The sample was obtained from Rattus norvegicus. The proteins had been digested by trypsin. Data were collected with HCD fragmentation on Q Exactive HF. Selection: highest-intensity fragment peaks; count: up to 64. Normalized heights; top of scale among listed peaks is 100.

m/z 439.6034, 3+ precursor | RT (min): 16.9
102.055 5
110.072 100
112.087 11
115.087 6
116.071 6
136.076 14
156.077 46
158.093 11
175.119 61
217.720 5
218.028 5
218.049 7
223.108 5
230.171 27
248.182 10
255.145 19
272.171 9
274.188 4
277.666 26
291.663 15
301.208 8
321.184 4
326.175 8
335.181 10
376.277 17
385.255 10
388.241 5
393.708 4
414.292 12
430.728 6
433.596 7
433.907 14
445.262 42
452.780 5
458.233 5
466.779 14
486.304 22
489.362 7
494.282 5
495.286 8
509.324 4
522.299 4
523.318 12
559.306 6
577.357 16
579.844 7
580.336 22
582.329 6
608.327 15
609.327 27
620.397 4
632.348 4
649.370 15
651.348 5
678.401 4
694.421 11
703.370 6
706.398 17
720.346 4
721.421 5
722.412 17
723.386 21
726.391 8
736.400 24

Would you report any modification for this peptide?
Yes. To report: a TMT 6/10/11-plex tag on the N-terminus and a TMT 6/10/11-plex tag on K1.

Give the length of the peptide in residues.
Its length is 7 residues.

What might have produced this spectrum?
(+229.16)-K(+229.16)ESELPR
Confidence: strong, 90%

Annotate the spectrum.
102.055 [Imm-E] | 112.087 [Imm-R-NH3] | 158.093 [y1-NH3] | 175.119 [y1] | 230.171 [tag ion] | 255.145 [y2-NH3] | 272.171 [y2] | 385.255 [y3] | 433.596 [parent-H2O+++] | 466.779 [b4++] | 523.318 [b5++]
Probable second peptide in the scan: (+229.16)-ASGHSYTLPR (3+), giving 388.241 [b2] | 445.262 [b3] | 486.304 [y4] | 649.370 [y5] | 736.400 [y6]